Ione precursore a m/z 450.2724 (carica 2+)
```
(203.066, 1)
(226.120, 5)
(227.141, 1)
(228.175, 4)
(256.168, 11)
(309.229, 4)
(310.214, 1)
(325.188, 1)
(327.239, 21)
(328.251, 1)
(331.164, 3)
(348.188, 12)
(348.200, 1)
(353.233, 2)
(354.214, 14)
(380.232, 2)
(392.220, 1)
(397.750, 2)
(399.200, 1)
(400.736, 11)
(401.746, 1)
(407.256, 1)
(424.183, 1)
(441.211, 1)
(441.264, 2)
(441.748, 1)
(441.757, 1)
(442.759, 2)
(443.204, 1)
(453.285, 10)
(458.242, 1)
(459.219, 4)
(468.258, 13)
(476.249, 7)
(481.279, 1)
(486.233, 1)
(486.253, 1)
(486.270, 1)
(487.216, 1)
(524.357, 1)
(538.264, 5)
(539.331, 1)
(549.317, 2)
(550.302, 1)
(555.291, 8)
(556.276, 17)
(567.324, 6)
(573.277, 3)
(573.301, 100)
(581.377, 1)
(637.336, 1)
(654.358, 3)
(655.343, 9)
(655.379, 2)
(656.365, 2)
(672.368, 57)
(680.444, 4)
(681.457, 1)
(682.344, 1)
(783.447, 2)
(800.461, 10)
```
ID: VKVPQKNS 0.99
Modifications: none | Molecular formula: C39H70N12O12 | Matched intensity: 84% | Backbone bonds with an ion: 7 of 7 | Neutral mass: 898.530 Da
Peak labels:
  573.301 y5+
  672.368 y6+
  327.239 b3+
  556.276 y5-NH3+
  354.214 internal PQK
  468.258 internal PQKN
  348.188 y3+
  400.736 y7++
  453.285 internal KVPQ
  800.461 y7+
  655.343 y6-NH3+
  555.291 y5-H2O+
  476.249 y4+
  226.120 internal PQ
  309.229 b3-H2O+
  680.444 b6+
  459.219 y4-NH3+
  228.175 b2+
  331.164 y3-NH3+
  654.358 y6-H2O+
  783.447 y7-NH3+
  397.750 b7++
  441.264 prec-H2O++
  458.242 y4-H2O+
  441.757 prec-NH3++
  203.066 y2-NH3+
  392.220 y7-NH3++
  325.188 internal VPQ
  310.214 b3-NH3+

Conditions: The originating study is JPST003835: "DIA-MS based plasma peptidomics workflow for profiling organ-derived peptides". The biological source of the sample is Mus musculus. Recorded for this sample: material: liver; extract: endogenous peptide extract. Which protease was used? None; the peptides were measured undigested. Run on timsTOF HT.